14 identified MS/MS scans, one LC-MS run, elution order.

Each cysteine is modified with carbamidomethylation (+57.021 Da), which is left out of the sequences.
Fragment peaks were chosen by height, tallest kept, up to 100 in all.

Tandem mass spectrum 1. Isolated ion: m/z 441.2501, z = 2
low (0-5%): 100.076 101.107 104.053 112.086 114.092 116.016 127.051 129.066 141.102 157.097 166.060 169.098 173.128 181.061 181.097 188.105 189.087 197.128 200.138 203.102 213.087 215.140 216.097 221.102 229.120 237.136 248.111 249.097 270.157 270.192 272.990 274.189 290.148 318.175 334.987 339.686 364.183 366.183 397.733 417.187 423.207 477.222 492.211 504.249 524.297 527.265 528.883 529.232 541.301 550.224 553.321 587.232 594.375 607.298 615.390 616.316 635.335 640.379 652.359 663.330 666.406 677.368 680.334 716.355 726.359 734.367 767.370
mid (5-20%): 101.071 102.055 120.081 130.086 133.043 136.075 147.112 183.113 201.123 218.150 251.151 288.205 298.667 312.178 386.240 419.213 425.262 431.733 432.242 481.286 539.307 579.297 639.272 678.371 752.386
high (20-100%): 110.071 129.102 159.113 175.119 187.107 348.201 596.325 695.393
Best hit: SVVGNLHR [almost certain, 99%]
Ion assignments: 175.119 (y1) | 312.178 (y2) | 425.262 (y3) | 539.307 (y4) | 270.157 (y4²⁺) | 596.325 (y5) | 298.667 (y5²⁺) | 695.393 (y6) | 348.201 (y6²⁺) | 397.733 (y7²⁺) | 187.107 (b2) | 579.297 (y5-NH3) | 678.371 (y6-NH3) | 339.686 (y6-NH3²⁺) | 169.098 (b2-H2O) | 159.113 (a2) | 432.242 (parent-H2O²⁺) | 129.102 (VG-CO internal) | 157.097 (VG internal) | 251.151 (LH internal) | 110.071 (H immonium) | 112.086 (R-NH3 immonium)

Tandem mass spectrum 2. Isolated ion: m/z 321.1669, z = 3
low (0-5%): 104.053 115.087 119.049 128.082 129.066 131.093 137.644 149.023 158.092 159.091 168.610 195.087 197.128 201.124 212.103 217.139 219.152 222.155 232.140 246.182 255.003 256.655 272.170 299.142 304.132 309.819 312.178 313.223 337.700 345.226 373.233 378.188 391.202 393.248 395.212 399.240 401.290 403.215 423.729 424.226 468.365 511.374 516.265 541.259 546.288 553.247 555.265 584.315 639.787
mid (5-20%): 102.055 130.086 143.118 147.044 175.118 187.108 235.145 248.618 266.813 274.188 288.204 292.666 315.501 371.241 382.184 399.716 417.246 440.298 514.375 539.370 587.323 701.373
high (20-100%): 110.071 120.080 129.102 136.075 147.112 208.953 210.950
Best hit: YPNGHFVK [almost certain, 99%]
Ion assignments: 147.112 (y1) | 246.182 (y2) | 393.248 (y3) | 197.128 (y3²⁺) | 587.323 (y5) | 701.373 (y6) | 399.716 (y7²⁺) | 266.813 (y7³⁺) | 129.102 (y1-H2O) | 130.086 (y1-NH3) | 391.202 (y7-NH3²⁺) | 553.247 (PNGHF internal) | 110.071 (H immonium) | 120.080 (F immonium) | 136.075 (Y immonium)

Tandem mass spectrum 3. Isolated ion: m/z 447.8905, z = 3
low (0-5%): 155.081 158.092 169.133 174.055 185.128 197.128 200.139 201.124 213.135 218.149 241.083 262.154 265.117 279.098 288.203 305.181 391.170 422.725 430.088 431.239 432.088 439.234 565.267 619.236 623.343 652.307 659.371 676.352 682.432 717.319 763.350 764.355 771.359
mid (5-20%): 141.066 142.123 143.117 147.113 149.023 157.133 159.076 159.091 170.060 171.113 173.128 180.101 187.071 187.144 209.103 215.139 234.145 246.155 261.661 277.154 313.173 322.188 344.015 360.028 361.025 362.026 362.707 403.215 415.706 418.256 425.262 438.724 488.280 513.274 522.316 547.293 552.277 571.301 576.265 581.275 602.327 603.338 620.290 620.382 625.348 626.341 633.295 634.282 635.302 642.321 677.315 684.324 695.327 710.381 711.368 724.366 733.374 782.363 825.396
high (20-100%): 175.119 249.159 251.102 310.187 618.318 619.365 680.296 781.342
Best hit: RDLQEEPAPMR [highly likely, 90%]
Ion assignments: 175.119 (y1) | 403.215 (y3) | 571.301 (y5) | 513.274 (b4) | 642.321 (b5) | 771.359 (b6) | 158.092 (y1-NH3)

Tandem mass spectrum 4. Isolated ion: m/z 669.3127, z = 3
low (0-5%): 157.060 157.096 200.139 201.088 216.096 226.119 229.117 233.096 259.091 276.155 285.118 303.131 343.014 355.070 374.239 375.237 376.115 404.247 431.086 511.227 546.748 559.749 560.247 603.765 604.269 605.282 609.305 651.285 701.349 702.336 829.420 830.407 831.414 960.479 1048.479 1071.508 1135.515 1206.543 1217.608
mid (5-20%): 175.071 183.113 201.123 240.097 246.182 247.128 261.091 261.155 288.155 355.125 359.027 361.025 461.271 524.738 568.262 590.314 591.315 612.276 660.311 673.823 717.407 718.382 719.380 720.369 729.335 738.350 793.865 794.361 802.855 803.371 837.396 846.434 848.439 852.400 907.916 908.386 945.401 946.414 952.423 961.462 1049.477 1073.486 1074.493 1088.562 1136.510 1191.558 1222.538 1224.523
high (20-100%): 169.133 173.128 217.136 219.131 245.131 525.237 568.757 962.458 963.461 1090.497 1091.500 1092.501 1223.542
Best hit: SSQVEEEEQNEAELKEK [highly likely, 90%]
Ion assignments: 276.155 (y2) | 404.247 (y3) | 717.407 (y6) | 1088.562 (y9) | 1217.608 (y10) | 609.305 (y10²⁺) | 673.823 (y11²⁺) | 738.350 (y12²⁺) | 802.855 (y13²⁺) | 852.400 (y14²⁺) | 175.071 (b2) | 303.131 (b3) | 829.420 (y7-NH3) | 729.335 (y12-H2O²⁺) | 793.865 (y13-H2O²⁺) | 794.361 (y13-NH3²⁺) | 907.916 (y15-NH3²⁺) | 157.060 (b2-H2O) | 285.118 (b3-H2O)
Likely interfering peptide: IMEDQQESLNK (2+), giving 245.131 (b2) | 261.155 (y2) | 374.239 (y3) | 461.271 (y4) | 590.314 (y5) | 846.434 (y7) | 961.462 (y8) | 1090.497 (y9)

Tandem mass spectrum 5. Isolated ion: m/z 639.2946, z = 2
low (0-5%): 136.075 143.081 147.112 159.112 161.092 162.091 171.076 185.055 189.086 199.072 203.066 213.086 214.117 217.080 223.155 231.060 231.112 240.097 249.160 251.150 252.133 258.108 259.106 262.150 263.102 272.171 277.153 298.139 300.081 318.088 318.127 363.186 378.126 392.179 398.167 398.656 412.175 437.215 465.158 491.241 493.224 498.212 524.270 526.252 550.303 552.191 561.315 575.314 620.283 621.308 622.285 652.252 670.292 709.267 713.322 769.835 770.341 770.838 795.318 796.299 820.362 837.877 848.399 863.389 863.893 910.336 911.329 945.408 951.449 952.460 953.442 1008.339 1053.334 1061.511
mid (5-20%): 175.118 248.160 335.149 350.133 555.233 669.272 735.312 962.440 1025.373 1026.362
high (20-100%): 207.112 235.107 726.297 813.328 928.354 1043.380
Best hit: ESVNLDESEGAK [highly likely, 90%]
Ion assignments: 147.112 (y1) | 491.241 (y5) | 620.283 (y6) | 735.312 (y7) | 848.399 (y8) | 962.440 (y9) | 1061.511 (y10) | 217.080 (b2) | 945.408 (y9-NH3) | 199.072 (b2-H2O) | 298.139 (b3-H2O) | 412.175 (b4-H2O) | 526.252 (b5-NH3) | 189.086 (a2)
Likely interfering peptide: SFDDSGNGYCR (2+), giving 175.118 (y1) | 235.107 (b2) | 335.149 (y2) | 350.133 (b3) | 465.158 (b4) | 498.212 (y3) | 552.191 (b5) | 555.233 (y4) | 669.272 (y5) | 726.297 (y6) | 813.328 (y7) | 928.354 (y8) | 1043.380 (y9)

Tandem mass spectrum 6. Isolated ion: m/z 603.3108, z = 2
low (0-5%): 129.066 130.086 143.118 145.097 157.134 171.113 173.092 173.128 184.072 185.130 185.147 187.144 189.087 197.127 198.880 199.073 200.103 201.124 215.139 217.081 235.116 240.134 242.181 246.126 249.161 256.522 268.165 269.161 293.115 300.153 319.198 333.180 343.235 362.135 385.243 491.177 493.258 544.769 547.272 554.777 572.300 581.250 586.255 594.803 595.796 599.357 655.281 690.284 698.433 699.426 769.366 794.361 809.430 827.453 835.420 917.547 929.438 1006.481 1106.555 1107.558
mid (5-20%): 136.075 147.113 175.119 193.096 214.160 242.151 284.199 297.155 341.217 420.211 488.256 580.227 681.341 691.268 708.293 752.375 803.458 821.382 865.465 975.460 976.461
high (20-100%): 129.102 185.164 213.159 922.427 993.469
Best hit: VIATLQCSGEK [almost certain, 99%]
Ion assignments: 147.113 (y1) | 333.180 (y3) | 420.211 (y4) | 708.293 (y6) | 821.382 (y7) | 922.427 (y8) | 993.469 (y9) | 1106.555 (y10) | 213.159 (b2) | 284.199 (b3) | 385.243 (b4) | 129.102 (y1-H2O) | 130.086 (y1-NH3) | 690.284 (y6-H2O) | 691.268 (y6-NH3) | 975.460 (y9-H2O) | 544.769 (y10-H2O²⁺) | 185.164 (a2) | 594.803 (parent-NH3²⁺) | 145.097 (AT-CO internal) | 157.134 (IA-CO internal) | 173.092 (AT internal) | 185.130 (IA internal) | 187.144 (TL-CO internal) | 197.127 (TL-H2O internal) | 215.139 (TL internal) | 242.151 (LQ internal) | 976.461 (y9-H2O+i) | 1107.558 (y10+i)
Likely interfering peptide: VIQIATSSSTAK (2+), giving 319.198 (y3) | 341.217 (b3) | 681.341 (y7) | 752.375 (y8) | 865.465 (y9)

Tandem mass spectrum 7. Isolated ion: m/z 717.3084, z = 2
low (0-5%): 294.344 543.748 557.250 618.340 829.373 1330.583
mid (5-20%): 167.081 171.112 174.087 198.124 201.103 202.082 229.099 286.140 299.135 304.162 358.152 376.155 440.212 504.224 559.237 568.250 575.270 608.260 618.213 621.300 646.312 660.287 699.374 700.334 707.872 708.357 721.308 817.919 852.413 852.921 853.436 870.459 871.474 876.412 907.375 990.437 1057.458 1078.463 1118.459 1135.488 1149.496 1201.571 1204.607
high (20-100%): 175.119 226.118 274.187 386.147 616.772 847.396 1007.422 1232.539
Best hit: NSPQCPESMEVR [almost certain, 99%]
Ion assignments: 175.119 (y1) | 274.187 (y2) | 621.300 (y5) | 847.396 (y7) | 1007.422 (y8) | 504.224 (y8²⁺) | 1135.488 (y9) | 568.250 (y9²⁺) | 1232.539 (y10) | 616.772 (y10²⁺) | 660.287 (y11²⁺) | 202.082 (b2) | 299.135 (b3) | 1118.459 (y9-NH3) | 559.237 (y9-H2O²⁺) | 608.260 (y10-NH3²⁺) | 174.087 (a2) | 198.124 (PQ-CO internal) | 226.118 (PQ internal) | 386.147 (PQC internal)

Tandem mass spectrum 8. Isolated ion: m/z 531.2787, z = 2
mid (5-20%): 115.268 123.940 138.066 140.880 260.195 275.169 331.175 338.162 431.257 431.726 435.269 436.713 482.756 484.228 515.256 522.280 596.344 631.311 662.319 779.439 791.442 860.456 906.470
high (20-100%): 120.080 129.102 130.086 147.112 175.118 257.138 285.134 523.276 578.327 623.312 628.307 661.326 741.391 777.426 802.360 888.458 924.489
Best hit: HFAQFGNIK [almost certain, 99%]
Ion assignments: 147.112 (y1) | 260.195 (y2) | 431.257 (y4) | 578.327 (y5) | 777.426 (y7) | 924.489 (y8) | 285.134 (b2) | 484.228 (b4) | 802.360 (b7) | 129.102 (y1-H2O) | 130.086 (y1-NH3) | 338.162 (b3-H2O) | 257.138 (a2) | 120.080 (F immonium)

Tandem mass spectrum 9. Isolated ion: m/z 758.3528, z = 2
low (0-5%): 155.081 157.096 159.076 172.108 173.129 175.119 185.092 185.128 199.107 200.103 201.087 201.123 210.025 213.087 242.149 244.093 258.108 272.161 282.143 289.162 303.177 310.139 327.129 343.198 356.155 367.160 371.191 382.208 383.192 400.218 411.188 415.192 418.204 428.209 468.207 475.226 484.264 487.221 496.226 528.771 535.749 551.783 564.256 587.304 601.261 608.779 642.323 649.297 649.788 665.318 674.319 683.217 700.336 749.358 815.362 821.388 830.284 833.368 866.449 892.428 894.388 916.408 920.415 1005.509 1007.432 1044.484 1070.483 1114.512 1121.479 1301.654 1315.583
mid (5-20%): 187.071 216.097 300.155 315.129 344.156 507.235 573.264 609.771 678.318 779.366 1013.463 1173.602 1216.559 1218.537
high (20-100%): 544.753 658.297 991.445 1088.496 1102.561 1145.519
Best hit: GEIAGPPDTPYEGGR [almost certain, 99%]
Ion assignments: 175.119 (y1) | 289.162 (y3) | 418.204 (y4) | 678.318 (y6) | 779.366 (y7) | 894.388 (y8) | 991.445 (y9) | 496.226 (y9²⁺) | 1088.496 (y10) | 544.753 (y10²⁺) | 1145.519 (y11) | 573.264 (y11²⁺) | 1216.559 (y12) | 608.779 (y12²⁺) | 665.318 (y13²⁺) | 187.071 (b2) | 300.155 (b3) | 371.191 (b4) | 428.209 (b5) | 487.221 (y9-H2O²⁺) | 1070.483 (y10-H2O) | 535.749 (y10-H2O²⁺) | 564.256 (y11-H2O²⁺) | 282.143 (b3-H2O) | 159.076 (a2) | 272.161 (a3) | 343.198 (a4) | 400.218 (a5) | 155.081 (GP internal) | 185.092 (PD-CO internal) | 185.128 (IA internal) | 199.107 (TP internal) | 213.087 (PD internal) | 242.149 (IAG internal) | 244.093 (EGG internal) | 310.139 (PPD internal) | 367.160 (GPPD internal) | 411.188 (PPDT internal)
Likely interfering peptide: LSPPNSSSSSFSYR (2+), giving 201.123 (b2) | 920.415 (y8) | 1121.479 (y10) | 1218.537 (y11) | 1315.583 (y12)

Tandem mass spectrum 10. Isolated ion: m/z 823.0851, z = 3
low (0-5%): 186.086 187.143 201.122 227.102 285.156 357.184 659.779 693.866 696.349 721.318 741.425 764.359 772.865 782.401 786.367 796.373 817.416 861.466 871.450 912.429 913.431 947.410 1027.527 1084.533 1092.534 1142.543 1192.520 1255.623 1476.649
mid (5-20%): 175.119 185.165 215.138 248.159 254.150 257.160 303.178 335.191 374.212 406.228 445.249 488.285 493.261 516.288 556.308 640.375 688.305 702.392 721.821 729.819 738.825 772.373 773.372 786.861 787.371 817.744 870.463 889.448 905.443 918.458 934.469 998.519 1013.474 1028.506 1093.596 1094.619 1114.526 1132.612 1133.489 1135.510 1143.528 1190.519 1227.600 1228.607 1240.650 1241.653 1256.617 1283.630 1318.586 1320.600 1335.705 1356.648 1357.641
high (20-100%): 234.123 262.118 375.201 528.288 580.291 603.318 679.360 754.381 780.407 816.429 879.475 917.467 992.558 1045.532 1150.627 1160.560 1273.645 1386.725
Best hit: RIQEITEQLEITTSEYEKEK [highly likely, 90%]
Ion assignments: 696.349 (y5) | 912.429 (y7) | 1013.474 (y8) | 1114.526 (y9) | 1227.600 (y10) | 1356.648 (y11) | 640.375 (b5) | 741.425 (b6) | 870.463 (b7) | 998.519 (b8) | 556.308 (b9²⁺) | 1240.650 (b10) | 905.443 (y15-H2O²⁺) | 1093.596 (b9-H2O) | 817.416 (parent-NH3³⁺) | 817.744 (parent-NH3³⁺+i) | 913.431 (y7+i) | 1228.607 (y10+i) | 1241.653 (b10+i) | 1357.641 (y11+i)

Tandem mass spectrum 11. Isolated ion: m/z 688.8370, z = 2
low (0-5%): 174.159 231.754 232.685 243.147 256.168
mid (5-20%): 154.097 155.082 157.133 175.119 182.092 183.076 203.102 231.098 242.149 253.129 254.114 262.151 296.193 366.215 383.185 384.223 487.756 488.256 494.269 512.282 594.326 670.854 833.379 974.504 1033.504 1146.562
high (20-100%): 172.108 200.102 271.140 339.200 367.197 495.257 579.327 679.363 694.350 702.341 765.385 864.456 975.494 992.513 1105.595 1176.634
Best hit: TEISLMPSDIDR [highly likely, 90%]
Ion assignments: 175.119 (y1) | 702.341 (y6) | 833.379 (y7) | 1033.504 (y9) | 231.098 (b2) | 203.102 (a2)
Likely interfering peptide: QAALQVADGFISR (2+), giving 200.102 (b2) | 262.151 (y2) | 271.140 (b3) | 384.223 (b4) | 512.282 (b5) | 579.327 (y5) | 694.350 (y6) | 765.385 (y7) | 864.456 (y8) | 992.513 (y9) | 1105.595 (y10) | 1176.634 (y11)

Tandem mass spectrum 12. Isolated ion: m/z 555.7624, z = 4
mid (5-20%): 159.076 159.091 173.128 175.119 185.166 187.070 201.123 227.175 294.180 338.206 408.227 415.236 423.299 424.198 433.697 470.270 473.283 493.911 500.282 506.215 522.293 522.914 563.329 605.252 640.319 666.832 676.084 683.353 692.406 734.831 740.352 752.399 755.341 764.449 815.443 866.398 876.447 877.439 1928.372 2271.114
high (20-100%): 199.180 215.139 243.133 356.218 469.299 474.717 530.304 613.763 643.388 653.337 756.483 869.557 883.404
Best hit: NTHATTHNAYDLEVMDIFK [highly likely, 90%]
Ion assignments: 294.180 (y2) | 522.293 (y4) | 653.337 (y5) | 752.399 (y6) | 424.198 (b4) | 474.717 (b9²⁺) | 613.763 (b11²⁺) | 734.831 (b13²⁺) | 605.252 (b11-NH3²⁺)

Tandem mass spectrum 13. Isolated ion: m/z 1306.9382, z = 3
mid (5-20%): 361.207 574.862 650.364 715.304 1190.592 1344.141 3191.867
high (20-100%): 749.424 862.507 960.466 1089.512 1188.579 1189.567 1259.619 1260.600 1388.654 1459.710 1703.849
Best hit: LVFFELIFDSFQDEEEVEGWAEAVEPEEMLDVK [highly likely, 90%]
Ion assignments: 361.207 (y3) | 960.466 (y8) | 1089.512 (y9) | 1188.579 (y10) | 1259.619 (y11) | 1388.654 (y12) | 1459.710 (y13) | 749.424 (b6) | 862.507 (b7)

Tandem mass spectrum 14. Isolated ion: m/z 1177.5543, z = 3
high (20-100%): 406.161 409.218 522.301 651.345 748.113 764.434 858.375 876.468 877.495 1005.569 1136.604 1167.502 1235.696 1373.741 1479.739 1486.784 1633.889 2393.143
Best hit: EFLWQEGHSAFATFEEAADEVMQILELYAR [highly likely, 90%]
Ion assignments: 409.218 (y3) | 522.301 (y4) | 651.345 (y5) | 764.434 (y6) | 1005.569 (y8) | 1136.604 (y9) | 1235.696 (y10) | 1479.739 (y12) | 1167.502 (b10-H2O) | 406.161 (FEE internal)

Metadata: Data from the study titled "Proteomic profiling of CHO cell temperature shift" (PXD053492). Origin (species): Cricetulus griseus. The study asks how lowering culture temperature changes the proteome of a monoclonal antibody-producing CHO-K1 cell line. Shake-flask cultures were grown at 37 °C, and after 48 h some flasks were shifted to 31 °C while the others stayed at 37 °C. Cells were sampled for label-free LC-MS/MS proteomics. Sample details: strain: CHO-K1 (monoclonal antibody producing); material: cells; medium: SFM-II; treatment: temperature shift to 31 °C. Digestion was done with trypsin. Fragmentation was carried out by HCD, with Orbitrap Eclipse as the instrument.